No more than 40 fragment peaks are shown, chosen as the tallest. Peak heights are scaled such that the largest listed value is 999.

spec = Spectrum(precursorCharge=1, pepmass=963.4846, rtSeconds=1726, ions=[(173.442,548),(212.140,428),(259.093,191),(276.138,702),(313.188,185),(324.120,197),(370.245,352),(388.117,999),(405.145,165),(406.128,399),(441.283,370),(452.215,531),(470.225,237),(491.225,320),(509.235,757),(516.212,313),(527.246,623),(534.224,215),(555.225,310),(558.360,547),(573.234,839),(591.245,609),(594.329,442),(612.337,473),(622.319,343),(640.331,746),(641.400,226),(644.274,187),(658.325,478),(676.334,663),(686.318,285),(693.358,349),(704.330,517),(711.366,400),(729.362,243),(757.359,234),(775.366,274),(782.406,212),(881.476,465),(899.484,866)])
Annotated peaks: y6 558.360, b2 +EE 259.093, b3 +M[Oxidation] 406.128, b4 +K 534.224, b5 +G 591.245, b6 +I 704.330, b7 +A 775.366, y7-CH4SO 641.400, b4-CH4SO 470.225, b4-H2O 516.212, b5-CH4SO 527.246, b5-H2O 573.234, b6-CH4SO 640.331, b6-H2O 686.318, b7-CH4SO 711.366, b7-H2O 757.359, b8-CH4SO 782.406, a6 676.334, p-CH4SO 899.484, internal GIAA 313.188, internal KGIA 370.245
Sequence: EEM[Oxidation]KGIAAV (99%)
Calculated monoisotopic mass: 962.4743 Da
Precursor mass error: +3.2 ppm
Intensity explained: 52%
Backbone bonds with an ion: 6 of 8
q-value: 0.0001
Protein: Acid ceramidase (ASAH1, Q13510)
Location: 114-122
Taxon: Homo sapiens

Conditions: Species sampled: Homo sapiens. Sample preparation did not include digestion with a protease. Note that the instrument was Orbitrap Fusion.